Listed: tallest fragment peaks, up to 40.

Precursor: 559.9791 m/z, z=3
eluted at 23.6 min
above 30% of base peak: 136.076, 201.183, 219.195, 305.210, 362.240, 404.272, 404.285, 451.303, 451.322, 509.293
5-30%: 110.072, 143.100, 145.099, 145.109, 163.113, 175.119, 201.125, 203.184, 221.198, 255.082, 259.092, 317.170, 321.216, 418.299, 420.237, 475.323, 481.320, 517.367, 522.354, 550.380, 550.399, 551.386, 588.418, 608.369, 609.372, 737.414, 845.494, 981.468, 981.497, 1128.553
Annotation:
m/z 451.322: y1
m/z 509.293: b2
m/z 362.240: b1
m/z 305.210: intact tag
m/z 981.497: b6
m/z 737.414: b4
m/z 608.369: b3
m/z 550.380: y2
m/z 1128.553: b7
Proposed peptide: (+304.21)-GFVEEDFVK(+304.21)
How sure: 0.99
PTMs: an iTRAQ 8-plex tag on the N-terminus and an iTRAQ 8-plex tag on K9
Molecular formula: C64[13C]14H120N16[15N]2O22
Calculated mass: 1676.9235 Da
Backbone bonds with an ion: 7 of 8
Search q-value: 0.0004
Neutral mass: 1676.915 Da
Order not fixed by the main ion series: E5-D6

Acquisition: The sample was taken from Arachis hypogaea. Sample conditions: run type: fraction series; material: shell; extract: high-pH reversed-phase peptide fraction; itraq channels: mixed treatment conditions. The proteins underwent trypsin digestion. Mass spectrometer: TripleTOF 5600.